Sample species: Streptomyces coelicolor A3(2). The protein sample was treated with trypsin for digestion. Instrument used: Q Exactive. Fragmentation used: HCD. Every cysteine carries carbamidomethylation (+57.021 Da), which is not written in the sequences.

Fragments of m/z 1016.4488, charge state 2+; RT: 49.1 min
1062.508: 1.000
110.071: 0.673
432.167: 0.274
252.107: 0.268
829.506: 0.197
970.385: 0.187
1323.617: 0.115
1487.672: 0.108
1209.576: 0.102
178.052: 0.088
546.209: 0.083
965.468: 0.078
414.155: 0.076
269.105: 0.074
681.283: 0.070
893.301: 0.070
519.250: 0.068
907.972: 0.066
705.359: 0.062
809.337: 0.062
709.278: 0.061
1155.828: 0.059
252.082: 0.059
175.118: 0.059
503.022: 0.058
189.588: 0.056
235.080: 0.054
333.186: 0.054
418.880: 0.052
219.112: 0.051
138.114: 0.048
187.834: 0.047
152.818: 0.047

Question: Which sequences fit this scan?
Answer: YMHNYNFPPYSVGETGR
Probability: 99%
Next best: none close

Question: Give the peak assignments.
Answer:
ion	m/z
imm H	110.071
y1	175.118
HN internal	252.107
MH internal	269.105
y3	333.186
b3-H2O	414.155
b3	432.167
y5	519.250
b4	546.209
y7	705.359
b5	709.278
y9	965.468
b7	970.385
y10	1062.508
y11	1209.576
y12	1323.617

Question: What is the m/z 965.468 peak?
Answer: m/z 965.468 is assigned as y9, that is, the last 9 residues (PYSVGETGR), charge 1+.